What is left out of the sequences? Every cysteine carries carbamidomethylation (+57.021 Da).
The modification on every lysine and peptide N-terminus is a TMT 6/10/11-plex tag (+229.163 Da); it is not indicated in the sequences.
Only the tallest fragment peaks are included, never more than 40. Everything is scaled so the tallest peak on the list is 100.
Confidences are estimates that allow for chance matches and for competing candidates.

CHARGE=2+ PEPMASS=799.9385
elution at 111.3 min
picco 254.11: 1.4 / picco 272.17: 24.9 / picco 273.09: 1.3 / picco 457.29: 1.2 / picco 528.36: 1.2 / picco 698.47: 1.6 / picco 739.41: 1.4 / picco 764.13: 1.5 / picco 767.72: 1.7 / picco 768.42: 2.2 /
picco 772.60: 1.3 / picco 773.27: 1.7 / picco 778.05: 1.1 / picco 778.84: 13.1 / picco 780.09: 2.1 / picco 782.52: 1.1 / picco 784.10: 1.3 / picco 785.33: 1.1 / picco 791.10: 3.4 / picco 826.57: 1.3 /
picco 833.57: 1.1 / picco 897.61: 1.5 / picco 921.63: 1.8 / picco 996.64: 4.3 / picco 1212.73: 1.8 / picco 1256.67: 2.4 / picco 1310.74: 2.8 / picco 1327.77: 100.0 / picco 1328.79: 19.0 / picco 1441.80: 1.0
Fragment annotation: 272.17 y2, 457.29 b2, 528.36 b3, 698.47 b5, 791.10 precursor-18^2, 826.57 b6, 897.61 b7, 996.64 b8, 1212.73 b10, 1256.67 y12, 1310.74 b11-17, 1327.77 b11, 1328.79 b11 iso1
Match: LNAGLQAVSEDPR
Certainty: very strong
Mods: only the fixed ones
Molecular formula: C65[13C]4H116N19[15N]O23
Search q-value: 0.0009
Measured neutral mass: 1597.862 Da
Order not shown by the fragments: G4-L5, S9-E10, P12-R13

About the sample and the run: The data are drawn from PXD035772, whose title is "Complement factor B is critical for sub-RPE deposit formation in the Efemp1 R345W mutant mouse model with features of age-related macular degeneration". Taxonomy: Mus musculus. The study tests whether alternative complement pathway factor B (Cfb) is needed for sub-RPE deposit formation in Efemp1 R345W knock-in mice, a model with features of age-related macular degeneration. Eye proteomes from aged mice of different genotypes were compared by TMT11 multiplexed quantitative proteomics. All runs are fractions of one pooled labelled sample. Protein cleavage by trypsin. Acquisition: CID on Orbitrap Fusion Lumos. Low-resolution MS/MS; allow 0.5 m/z on fragment masses.